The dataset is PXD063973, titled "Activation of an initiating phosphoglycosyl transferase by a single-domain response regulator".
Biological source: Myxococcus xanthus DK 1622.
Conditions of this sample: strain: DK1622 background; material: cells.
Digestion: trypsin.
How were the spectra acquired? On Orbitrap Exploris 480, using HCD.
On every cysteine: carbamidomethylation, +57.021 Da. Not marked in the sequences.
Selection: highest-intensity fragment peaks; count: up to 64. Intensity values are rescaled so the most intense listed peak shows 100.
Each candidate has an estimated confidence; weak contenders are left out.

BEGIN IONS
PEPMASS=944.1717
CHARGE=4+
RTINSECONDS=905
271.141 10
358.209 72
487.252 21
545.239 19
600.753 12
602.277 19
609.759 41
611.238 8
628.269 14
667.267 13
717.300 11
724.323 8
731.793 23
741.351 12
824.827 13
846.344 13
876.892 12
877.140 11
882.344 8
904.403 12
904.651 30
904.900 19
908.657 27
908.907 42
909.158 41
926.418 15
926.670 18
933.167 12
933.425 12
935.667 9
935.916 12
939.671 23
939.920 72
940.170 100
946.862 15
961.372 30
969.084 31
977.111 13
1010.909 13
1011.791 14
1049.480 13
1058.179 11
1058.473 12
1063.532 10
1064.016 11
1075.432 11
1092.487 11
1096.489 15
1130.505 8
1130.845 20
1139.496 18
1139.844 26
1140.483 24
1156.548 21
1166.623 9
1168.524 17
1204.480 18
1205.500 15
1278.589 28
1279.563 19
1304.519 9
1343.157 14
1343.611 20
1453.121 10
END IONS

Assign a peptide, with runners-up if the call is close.
AAQNNEIKPTVTVEEEKEDADEDEKDEDDEPGGK, firm

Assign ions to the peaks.
precursor-NH3++++ M+1	940.170
precursor-NH3++++	939.920
y4	358.209
y32++++ M+1	908.907
y32++++ M+2	909.158
y11++	609.759
y26+++	969.084
y9	961.372
b23++	1278.589
y32++++	908.657
y13++	731.793
precursor-H2O++++	939.671
b21++	1156.548
y5	487.252
y30+++ M+1	1130.845
y10++	545.239
y6	602.277
y33++++ M+1	926.670
b30+++	1139.496
y21++	1204.480
y31+++	1168.524
y17++	946.862
b29+++	1096.489
y33++++	926.418
y27+++	1011.791
b6	628.269
y15++	824.827
y12++	667.267
y28+++	1049.480
y18++	1010.909
y8	846.344
b7	741.351
y11-H2O++	600.753
y7	717.300
y29+++	1092.487
y19++	1075.432
y26++	1453.121
b19++	1063.532
b3	271.141
y23++	1304.519
b11	1166.623
b6-NH3	611.238
y30+++	1130.505
y16++	882.344
b7-NH3	724.323